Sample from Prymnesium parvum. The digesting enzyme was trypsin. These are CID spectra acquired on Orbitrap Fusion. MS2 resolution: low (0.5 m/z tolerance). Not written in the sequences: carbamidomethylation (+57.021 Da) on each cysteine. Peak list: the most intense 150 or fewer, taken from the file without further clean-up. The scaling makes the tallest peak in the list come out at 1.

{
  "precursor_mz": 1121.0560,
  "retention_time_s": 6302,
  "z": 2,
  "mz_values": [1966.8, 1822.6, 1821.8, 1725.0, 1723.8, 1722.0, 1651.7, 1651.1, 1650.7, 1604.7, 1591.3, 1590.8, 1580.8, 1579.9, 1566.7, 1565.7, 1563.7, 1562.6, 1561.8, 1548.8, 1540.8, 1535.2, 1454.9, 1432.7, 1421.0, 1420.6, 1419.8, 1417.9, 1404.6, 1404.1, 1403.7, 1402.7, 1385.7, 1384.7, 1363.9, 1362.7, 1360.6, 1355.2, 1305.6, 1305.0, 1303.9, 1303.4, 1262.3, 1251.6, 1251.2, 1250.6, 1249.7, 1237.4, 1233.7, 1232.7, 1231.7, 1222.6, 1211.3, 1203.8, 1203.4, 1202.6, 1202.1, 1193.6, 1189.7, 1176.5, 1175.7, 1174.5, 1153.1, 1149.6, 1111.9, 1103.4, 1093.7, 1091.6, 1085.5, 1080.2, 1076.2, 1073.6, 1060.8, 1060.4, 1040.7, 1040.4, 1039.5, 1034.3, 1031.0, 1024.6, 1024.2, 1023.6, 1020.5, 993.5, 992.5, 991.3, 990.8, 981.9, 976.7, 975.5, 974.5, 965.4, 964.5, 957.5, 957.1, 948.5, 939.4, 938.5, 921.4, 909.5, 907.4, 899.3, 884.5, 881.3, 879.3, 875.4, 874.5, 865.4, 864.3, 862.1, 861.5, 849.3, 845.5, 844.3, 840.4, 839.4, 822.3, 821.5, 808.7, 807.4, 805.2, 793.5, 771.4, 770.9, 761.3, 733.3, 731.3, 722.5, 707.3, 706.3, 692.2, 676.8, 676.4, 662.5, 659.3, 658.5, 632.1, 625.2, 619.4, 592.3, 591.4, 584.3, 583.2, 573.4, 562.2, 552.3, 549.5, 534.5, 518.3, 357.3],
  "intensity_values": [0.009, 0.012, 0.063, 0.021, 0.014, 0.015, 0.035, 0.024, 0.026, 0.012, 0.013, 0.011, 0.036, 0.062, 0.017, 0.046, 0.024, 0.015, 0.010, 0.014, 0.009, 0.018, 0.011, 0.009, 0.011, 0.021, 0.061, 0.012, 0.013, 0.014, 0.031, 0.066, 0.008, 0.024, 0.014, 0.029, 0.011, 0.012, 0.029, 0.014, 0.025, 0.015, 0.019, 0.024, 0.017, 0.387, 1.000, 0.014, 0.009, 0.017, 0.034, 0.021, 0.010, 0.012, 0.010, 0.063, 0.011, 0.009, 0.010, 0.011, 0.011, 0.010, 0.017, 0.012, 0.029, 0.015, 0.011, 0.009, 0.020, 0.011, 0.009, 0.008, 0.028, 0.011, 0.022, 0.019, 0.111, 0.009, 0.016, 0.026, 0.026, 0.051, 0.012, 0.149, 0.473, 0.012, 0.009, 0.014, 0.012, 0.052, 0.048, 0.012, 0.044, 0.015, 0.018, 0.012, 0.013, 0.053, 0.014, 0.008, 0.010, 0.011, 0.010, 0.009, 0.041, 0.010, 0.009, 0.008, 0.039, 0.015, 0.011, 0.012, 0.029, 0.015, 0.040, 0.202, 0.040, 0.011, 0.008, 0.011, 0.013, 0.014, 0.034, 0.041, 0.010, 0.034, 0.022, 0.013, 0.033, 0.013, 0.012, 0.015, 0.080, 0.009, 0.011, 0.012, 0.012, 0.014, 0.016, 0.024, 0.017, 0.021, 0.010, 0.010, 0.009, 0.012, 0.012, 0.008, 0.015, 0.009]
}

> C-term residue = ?
Residue: arginine (R).

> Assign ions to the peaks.
676.4: y7
839.4: y8
840.4: y8 M+1
879.3: b8
938.5: y9
939.4: y9 M+1
964.5: a9
974.5: b9-H2O
975.5: b9-NH3
992.5: b9
993.5: b9 M+1
1039.5: y10
1040.4: y10 M+1
1202.6: b11
1231.7: y12-H2O
1249.7: y12
1250.6: y12 M+1
1362.7: y13
1363.9: y13 M+1
1384.7: b13-H2O
1419.8: y14
1420.6: y14 M+1
1565.7: b14
1566.7: b14 M+1
1579.9: y15
1580.8: y15 M+1
1650.7: y16

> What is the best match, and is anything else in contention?
- FLMQAACGIPLTVYGTGGQTR (confident)

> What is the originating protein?
NAD-dependent epimerase/dehydratase domain-containing protein (AB1Y20_016626, A0AB34ID10), residues 296 to 316.

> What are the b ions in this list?
b8, b9, b11 and b14.